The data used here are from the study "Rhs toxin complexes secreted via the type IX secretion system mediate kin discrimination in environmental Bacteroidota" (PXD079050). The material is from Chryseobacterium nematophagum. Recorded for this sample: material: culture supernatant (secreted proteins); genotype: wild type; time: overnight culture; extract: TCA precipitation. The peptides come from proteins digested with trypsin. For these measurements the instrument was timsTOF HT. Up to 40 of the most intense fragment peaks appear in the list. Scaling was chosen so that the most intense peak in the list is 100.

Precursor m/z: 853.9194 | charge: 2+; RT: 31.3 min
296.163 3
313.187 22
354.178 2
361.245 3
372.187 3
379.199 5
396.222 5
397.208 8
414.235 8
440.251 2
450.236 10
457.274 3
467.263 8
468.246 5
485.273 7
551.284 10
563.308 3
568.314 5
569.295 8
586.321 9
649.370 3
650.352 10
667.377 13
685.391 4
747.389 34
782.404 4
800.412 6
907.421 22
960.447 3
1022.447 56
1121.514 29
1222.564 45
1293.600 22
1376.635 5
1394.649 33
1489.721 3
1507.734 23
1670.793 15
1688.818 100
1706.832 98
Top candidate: QAITATVDC[+57.0215]PSSDITK - 99%
Chemical formula: C70H119N19O28S
Share of listed intensity explained: 75%
Cleavages seen: 10 of 15
Observed mass: 1705.824 Da
Residues the ladder does not order: Q1-A2, P10-S11, S12-D13, I14-K16
Peaks accounted for:
296.163 3 b3-17
313.187 22 b3
354.178 2 ?
361.245 3 y3
372.187 3 ?
379.199 5 ?
396.222 5 b4-18
397.208 8 b4-17
414.235 8 b4
440.251 2 ?
450.236 10 ?
457.274 3 a5
467.263 8 b5-18
468.246 5 b5-17
485.273 7 b5
551.284 10 ?
563.308 3 y5
568.314 5 b6-18
569.295 8 b6-17
586.321 9 b6
649.370 3 ?
650.352 10 ?
667.377 13 b7-18
685.391 4 b7
747.389 34 y7
782.404 4 b8-18
800.412 6 b8
907.421 22 y8
960.447 3 b9
1022.447 56 y9
1121.514 29 y10
1222.564 45 y11
1293.600 22 y12
1376.635 5 y13-18
1394.649 33 y13
1489.721 3 y14-18
1507.734 23 y14
1670.793 15 ?
1688.818 100 ?
1706.832 98 precursor